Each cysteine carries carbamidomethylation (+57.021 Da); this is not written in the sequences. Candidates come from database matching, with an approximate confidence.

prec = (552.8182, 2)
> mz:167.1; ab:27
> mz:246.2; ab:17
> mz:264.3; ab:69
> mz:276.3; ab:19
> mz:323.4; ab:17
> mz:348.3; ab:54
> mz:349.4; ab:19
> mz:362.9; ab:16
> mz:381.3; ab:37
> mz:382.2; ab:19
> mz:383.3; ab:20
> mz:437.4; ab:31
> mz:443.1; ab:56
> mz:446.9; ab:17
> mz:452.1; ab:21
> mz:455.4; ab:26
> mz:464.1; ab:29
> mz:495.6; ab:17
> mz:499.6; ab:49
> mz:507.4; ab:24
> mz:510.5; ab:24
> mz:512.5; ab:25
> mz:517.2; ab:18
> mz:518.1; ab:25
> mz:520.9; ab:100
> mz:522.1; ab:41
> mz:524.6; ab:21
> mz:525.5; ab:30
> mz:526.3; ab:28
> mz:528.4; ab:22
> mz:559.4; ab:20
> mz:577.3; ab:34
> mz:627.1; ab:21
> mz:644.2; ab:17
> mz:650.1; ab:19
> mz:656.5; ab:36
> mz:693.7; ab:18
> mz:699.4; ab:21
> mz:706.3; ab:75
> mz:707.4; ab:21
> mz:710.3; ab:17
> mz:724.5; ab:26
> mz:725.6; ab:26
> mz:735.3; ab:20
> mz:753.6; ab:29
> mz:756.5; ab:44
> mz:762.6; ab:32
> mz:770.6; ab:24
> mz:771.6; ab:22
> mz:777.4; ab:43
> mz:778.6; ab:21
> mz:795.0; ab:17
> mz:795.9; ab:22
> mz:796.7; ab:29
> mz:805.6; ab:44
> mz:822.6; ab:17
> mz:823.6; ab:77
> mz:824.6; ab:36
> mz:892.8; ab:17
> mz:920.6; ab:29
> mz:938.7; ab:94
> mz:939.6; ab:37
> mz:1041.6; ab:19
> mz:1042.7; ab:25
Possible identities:
* R[+10.0083]PANQFVPR[+10.0083], near certain, 99%
Mods: a heavy SILAC label on R1 and a heavy SILAC label on R9; Mass error: +10.4 ppm; Matched intensity: 32%; Backbone bonds with an ion: 8 of 8; Order not fixed by the main ion series: none
Explained peaks: 167.1 is y1-H2O | 246.2 is b2-H2O | 264.3 is b2 | 381.3 is y3 | 528.4 is y4 | 559.4 is b5-H2O | 577.3 is b5 | 656.5 is y5 | 724.5 is b6 | 770.6 is y6 | 805.6 is b7-H2O | 823.6 is b7 | 824.6 is b7 isotope | 920.6 is b8 | 938.7 is y8 | 939.6 is y8 isotope

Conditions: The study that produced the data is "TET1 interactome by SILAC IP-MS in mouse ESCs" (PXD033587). Sample from Mus musculus. Experimental condition: material: embryonic stem cells; silac mix: empty vector IP (light) vs Tet1 FLAG IP (heavy). Digestion of the proteins employed trypsin. MS2 spectra: CID, acquired on LTQ Orbitrap Velos. The fragment scans are low resolution (about ±0.5 m/z).